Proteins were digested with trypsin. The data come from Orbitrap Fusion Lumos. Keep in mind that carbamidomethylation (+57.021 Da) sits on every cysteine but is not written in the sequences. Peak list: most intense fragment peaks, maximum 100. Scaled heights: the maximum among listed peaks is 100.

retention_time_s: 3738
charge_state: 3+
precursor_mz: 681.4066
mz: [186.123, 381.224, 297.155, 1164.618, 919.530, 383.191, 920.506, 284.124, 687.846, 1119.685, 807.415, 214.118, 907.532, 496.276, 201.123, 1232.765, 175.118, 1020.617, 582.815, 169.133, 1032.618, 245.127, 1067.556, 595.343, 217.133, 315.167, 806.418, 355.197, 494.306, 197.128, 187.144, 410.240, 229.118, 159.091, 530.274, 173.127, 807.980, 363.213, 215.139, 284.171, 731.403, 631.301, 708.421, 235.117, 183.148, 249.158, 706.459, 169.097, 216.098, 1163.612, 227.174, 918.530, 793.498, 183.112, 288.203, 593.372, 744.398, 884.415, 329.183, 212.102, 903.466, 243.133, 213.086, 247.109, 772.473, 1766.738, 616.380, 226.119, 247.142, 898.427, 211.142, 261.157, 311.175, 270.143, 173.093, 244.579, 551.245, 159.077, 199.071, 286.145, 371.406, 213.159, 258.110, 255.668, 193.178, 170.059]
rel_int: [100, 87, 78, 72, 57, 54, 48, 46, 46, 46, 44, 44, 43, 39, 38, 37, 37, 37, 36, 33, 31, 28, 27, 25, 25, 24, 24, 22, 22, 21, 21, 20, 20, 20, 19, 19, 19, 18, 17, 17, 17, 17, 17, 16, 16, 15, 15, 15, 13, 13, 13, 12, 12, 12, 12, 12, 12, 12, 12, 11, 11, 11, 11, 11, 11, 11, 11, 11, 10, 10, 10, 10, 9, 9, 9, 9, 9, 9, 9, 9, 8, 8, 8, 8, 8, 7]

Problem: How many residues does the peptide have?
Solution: It has 19 residues.

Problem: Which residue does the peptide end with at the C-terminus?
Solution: Lysine (K).

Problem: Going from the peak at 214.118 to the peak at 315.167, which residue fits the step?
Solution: The observed gap, 101.049, agrees with the residue mass of threonine (T), 101.048.

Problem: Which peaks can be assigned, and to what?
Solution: 284.171 [y2], 381.224 [y3], 494.306 [y4], 593.372 [y5], 706.459 [y6], 793.498 [y7], 907.532 [y8], 1020.617 [y9], 1119.685 [y10], 1232.765 [y11], 807.980 [y15(2+)], 214.118 [b2], 315.167 [b3], 363.213 [y3-H2O], 297.155 [b3-H2O], 410.240 [b4-H2O], 186.123 [a2], 284.124 [int. PGE], 383.191 [int. PGEV], 496.276 [int. PGEVI], 595.343 [int. PGEVIV]

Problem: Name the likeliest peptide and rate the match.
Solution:
1) NVTIPGEVIVLNSIVLPHK - high, 99%

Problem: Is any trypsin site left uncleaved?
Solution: Zero.

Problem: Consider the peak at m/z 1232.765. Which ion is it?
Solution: The peak at m/z 1232.765 is the ion y11, which here means the last 11 residues (IVLNSIVLPHK), charge 1+.

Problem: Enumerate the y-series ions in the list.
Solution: y2, y3, y4, y5, y6, y7, y8, y9, y10, y11 and y15.

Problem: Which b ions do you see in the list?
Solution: b2 and b3.